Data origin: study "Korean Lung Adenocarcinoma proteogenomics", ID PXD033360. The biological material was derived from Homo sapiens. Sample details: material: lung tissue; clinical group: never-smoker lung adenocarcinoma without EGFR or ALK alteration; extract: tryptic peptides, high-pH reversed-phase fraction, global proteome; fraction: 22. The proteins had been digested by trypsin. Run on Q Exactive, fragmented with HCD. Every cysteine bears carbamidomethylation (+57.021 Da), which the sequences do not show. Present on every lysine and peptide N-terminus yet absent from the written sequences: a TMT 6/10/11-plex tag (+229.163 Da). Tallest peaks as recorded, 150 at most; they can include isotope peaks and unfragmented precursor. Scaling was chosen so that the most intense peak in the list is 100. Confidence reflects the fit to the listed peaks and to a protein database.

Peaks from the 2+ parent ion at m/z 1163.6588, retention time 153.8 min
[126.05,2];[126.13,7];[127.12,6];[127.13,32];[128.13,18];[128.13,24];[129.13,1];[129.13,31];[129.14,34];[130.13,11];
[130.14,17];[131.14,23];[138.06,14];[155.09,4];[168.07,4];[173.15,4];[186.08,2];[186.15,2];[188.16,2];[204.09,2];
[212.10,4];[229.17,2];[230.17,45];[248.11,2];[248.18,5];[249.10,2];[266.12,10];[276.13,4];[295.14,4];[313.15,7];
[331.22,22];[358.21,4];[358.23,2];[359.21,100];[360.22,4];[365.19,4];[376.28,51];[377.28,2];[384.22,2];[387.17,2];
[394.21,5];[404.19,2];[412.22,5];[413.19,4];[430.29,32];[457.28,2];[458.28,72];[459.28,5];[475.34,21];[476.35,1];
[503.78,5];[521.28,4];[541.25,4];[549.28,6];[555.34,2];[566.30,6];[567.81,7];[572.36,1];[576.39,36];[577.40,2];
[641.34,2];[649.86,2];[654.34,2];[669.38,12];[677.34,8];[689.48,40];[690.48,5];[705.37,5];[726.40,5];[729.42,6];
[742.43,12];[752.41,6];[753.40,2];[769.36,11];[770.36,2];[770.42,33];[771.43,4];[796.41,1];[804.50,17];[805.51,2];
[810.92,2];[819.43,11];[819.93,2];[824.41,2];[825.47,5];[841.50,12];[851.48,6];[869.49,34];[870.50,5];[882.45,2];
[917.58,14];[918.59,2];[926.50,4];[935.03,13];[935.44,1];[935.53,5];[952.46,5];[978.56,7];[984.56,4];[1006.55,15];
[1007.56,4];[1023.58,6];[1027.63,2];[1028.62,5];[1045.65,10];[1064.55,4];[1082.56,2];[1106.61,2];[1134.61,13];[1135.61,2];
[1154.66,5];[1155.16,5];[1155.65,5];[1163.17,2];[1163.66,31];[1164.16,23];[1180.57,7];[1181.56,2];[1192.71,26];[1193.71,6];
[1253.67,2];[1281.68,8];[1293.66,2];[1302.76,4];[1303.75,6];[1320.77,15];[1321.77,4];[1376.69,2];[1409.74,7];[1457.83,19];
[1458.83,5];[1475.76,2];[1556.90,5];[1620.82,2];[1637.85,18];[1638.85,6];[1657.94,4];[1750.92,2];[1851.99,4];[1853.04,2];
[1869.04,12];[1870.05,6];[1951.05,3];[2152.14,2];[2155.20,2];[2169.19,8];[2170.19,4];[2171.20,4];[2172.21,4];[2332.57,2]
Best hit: EVPNTVHQFQLDITVK
Conf.: 99%
PTMs: only the fixed ones; Elemental formula: C100[13C]8H174N24[15N]2O30; Share of listed intensity explained: 87%; Bonds covered: 15 of 15; Protein: NADH dehydrogenase [ubiquinone] 1 alpha subcomplex subunit 6 (NDUFA6, P56556); Position in protein: 42-57; Order not shown by the fragments: none
Annotation: 126.13 [tag reporter], 127.12 [tag reporter], 127.13 [tag reporter], 128.13 [tag reporter], 128.13 [tag reporter], 129.13 [tag reporter], 129.13 [tag reporter], 129.14 [tag reporter], 130.13 [tag reporter], 130.14 [tag reporter], 131.14 [tag reporter], 212.10 [int PN], 230.17 [intact tag], 266.12 [int HQ], 276.13 [int QF], 295.14 [int PNT-H2O], 313.15 [int PNT], 331.22 [a1], 359.21 [b1], 360.22 [b1 iso1], 365.19 [int VHQ], 376.28 [y1], 377.28 [y1 iso1], 404.19 [int QFQ], 412.22 [int VPNT], 413.19 [int HQF], 430.29 [a2], 458.28 [b2], 459.28 [b2 iso1], 475.34 [y2], 476.35 [y2 iso1], 541.25 [int HQFQ], 549.28 [int PNTVH], 555.34 [b3], 567.81 [b8 2+], 576.39 [y3], 577.40 [y3 iso1], 641.34 [b9 2+], 669.38 [b4], 677.34 [int PNTVHQ], 689.48 [y4], 690.48 [y4 iso1], 705.37 [b10 2+], 729.42 [y10 2+], 742.43 [a5], 752.41 [b5-H2O], 753.40 [b5-NH3], 770.42 [b5], 771.43 [b5 iso1], 804.50 [y5], 805.51 [y5 iso1], 810.92 [b12-NH3 2+], 819.43 [b12 2+], 819.93 [b12 2+ iso1], 841.50 [a6], 851.48 [b6-H2O], 869.49 [b6], 870.50 [b6 iso1], 917.58 [y6], 918.59 [y6 iso1], 935.03 [y14 2+], 935.53 [y14 2+ iso1], 978.56 [a7], 984.56 [y15 2+], 1006.55 [b7], 1007.56 [b7 iso1], 1027.63 [y7-H2O], 1028.62 [y7-NH3], 1045.65 [y7], 1106.61 [a8], 1134.61 [b8], 1135.61 [b8 iso1], 1154.66 [precursor-H2O 2+], 1155.16 [precursor-H2O 2+ iso1], 1155.65 [precursor-H2O 2+ iso2], 1163.66 [precursor 2+], 1164.16 [precursor 2+ iso1], 1192.71 [y8], 1193.71 [y8 iso1], 1281.68 [b9], 1302.76 [y9-H2O], 1303.75 [y9-NH3], 1320.77 [y9], 1321.77 [y9 iso1], 1409.74 [b10], 1457.83 [y10], 1458.83 [y10 iso1], 1556.90 [y11], 1620.82 [b12-NH3], 1637.85 [b12], 1638.85 [b12 iso1], 1657.94 [y12], 1750.92 [b13], 1851.99 [b14], 1869.04 [y14], 1870.05 [y14 iso1], 1951.05 [b15]